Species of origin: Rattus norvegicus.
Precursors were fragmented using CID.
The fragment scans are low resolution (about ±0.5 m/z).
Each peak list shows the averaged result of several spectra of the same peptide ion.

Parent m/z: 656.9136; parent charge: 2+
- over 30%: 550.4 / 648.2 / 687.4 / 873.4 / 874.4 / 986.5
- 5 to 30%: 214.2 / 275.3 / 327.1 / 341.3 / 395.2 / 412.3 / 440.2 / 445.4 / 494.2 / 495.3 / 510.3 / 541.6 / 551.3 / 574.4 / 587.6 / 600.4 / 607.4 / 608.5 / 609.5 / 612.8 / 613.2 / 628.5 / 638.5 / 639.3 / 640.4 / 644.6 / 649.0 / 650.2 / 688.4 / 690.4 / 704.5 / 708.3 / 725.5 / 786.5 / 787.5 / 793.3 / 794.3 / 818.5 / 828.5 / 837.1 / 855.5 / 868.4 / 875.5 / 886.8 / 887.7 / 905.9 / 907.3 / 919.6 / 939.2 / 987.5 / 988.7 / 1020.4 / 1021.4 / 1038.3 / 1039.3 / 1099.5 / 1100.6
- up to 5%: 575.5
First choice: VNLLSVLEAVKK
Confidence: 99%
Not ruled out: nothing close
Molecular formula: C60H109N15O17
Calculated mass: 1311.8126 Da
Share of listed intensity explained: 62%
Protein's organism: Rattus norvegicus
Peak labels:
b2: 214.2
y2: 275.3
b3: 327.1
a4: 412.3
b4: 440.2
y4: 445.4
b5-NH3: 510.3
y10 2+: 550.4
y5: 574.4
y5 isotope: 575.5
y11 2+: 607.4
p-H2O 2+: 648.2
y6: 687.4
y6 isotope: 688.4
y7: 786.5
y7 isotope: 787.5
y8-H2O: 855.5
b8: 868.4
y8: 873.4
y8 isotope: 874.4
y9: 986.5
y9 isotope: 987.5
y10: 1099.5
y10 isotope: 1100.6